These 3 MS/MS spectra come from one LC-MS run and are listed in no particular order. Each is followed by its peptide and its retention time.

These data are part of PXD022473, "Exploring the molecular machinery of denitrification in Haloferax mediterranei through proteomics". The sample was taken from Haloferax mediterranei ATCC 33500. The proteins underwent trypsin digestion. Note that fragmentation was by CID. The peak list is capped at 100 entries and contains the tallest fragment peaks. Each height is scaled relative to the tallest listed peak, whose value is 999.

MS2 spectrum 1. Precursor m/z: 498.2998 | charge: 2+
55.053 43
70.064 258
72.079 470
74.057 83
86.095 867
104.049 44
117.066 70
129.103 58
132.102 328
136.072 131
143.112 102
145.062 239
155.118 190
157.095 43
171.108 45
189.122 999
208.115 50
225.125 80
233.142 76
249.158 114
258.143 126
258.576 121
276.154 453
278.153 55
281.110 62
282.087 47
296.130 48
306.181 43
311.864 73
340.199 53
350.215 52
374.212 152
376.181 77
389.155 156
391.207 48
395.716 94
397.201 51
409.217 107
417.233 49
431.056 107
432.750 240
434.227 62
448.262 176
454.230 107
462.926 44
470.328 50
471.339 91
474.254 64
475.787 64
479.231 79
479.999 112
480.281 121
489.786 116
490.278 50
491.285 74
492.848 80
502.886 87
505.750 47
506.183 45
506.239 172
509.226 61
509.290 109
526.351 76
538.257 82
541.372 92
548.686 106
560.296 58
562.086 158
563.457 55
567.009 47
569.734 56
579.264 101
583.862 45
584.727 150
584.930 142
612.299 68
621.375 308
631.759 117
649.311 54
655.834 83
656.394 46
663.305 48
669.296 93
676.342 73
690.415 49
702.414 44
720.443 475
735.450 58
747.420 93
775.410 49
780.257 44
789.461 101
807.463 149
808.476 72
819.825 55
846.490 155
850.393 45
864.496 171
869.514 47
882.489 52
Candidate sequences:
1. IVHGTLVSGL | 0.99
Assignments: immonium V = 72.08 | immonium L/I = 86.10 | internal SG-CO = 117.07 | y1+ = 132.10 | internal SG = 145.06 | y2+ = 189.12 | y3-H2O+ = 258.14 | y3+ = 276.15 | b3+ = 350.22 | internal HGTL = 409.22 | b9++ = 432.75 | precursor-NH3++ = 489.79 | b5-H2O+ = 490.28 | b6+ = 621.38 | b7+ = 720.44 | b8-H2O+ = 789.46 | b8+ = 807.46 | b9-H2O+ = 846.49 | b9+ = 864.50 | y9+ = 882.49
RT: 58.5 min

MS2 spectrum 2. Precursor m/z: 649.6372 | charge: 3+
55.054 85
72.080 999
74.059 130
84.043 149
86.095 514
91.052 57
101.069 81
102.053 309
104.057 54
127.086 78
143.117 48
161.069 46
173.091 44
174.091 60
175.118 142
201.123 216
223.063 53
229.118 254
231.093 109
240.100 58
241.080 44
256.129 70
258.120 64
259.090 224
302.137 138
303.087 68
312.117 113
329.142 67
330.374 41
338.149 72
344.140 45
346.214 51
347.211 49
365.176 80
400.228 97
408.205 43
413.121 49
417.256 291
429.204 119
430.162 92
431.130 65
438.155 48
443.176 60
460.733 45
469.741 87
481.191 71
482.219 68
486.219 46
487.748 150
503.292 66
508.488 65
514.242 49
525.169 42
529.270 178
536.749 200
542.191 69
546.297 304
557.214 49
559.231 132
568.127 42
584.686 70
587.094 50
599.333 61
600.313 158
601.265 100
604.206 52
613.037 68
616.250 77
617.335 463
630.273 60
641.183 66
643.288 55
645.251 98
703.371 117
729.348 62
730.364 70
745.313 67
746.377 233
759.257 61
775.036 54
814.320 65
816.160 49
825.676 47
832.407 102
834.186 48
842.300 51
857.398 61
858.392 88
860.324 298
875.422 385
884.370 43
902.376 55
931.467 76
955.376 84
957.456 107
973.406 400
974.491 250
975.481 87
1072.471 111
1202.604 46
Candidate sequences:
1. TAEQEADDIVEEAEAK[Carbamyl]R | 0.90
Assignments: immonium V = 72.08 | a1+ = 74.06 | immonium E-H2O = 84.04 | immonium L/I = 86.10 | immonium Q = 101.07 | b2+ = 173.09 | y1+ = 175.12 | internal DI-CO = 201.12 | internal DI = 229.12 | internal EE-H2O = 241.08 | internal EE = 259.09 | b3+ = 302.14 | y2+ = 346.21 | y6-NH3++ = 365.18 | y3-NH3+ = 400.23 | y3+ = 417.26 | y7-H2O++ = 429.20 | y8++ = 487.75 | y4-NH3+ = 529.27 | y4+ = 546.30 | b5+ = 559.23 | y5-H2O+ = 599.33 | y5-NH3+ = 600.31 | y5+ = 617.34 | b6+ = 630.27 | y6-NH3+ = 729.35 | y6+ = 746.38 | b8-H2O+ = 842.30 | y7-H2O+ = 857.40 | y7-NH3+ = 858.39 | b8+ = 860.32 | y7+ = 875.42 | y8-NH3+ = 957.46 | b9+ = 973.41 | y8+ = 974.49 | b10+ = 1072.47 | y10+ = 1202.60
RT: 67.9 min

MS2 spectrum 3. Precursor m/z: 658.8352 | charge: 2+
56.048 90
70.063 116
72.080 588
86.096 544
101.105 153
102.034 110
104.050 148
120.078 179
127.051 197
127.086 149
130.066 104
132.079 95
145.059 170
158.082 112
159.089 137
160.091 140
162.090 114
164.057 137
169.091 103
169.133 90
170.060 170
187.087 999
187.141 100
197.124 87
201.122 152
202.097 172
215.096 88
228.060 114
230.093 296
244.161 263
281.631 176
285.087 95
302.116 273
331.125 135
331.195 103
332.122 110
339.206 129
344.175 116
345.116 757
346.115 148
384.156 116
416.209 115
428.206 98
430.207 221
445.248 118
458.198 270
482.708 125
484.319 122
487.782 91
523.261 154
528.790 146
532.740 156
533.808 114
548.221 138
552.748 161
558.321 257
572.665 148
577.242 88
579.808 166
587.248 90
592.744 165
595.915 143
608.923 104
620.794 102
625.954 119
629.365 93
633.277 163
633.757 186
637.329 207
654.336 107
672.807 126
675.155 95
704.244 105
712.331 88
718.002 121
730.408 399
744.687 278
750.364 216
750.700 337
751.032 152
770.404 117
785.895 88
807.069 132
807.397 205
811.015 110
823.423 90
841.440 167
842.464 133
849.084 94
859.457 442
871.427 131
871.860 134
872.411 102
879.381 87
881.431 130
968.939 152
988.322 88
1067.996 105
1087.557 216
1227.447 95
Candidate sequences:
1. [Carbamyl]-WDIETAINSPK | 0.90
Assignments: immonium P = 70.06 | immonium L/I = 86.10 | immonium W = 159.09 | a1+ = 202.10 | b1+ = 230.09 | y2+ = 244.16 | y3+ = 331.20 | b2+ = 345.12 | y4-NH3+ = 428.21 | a3+ = 430.21 | y4+ = 445.25 | b3+ = 458.20 | y5+ = 558.32 | b4+ = 587.25 | y6+ = 629.37 | y7+ = 730.41 | y8-H2O+ = 841.44 | y8+ = 859.46 | b7+ = 872.41 | y10+ = 1087.56
RT: 75.5 min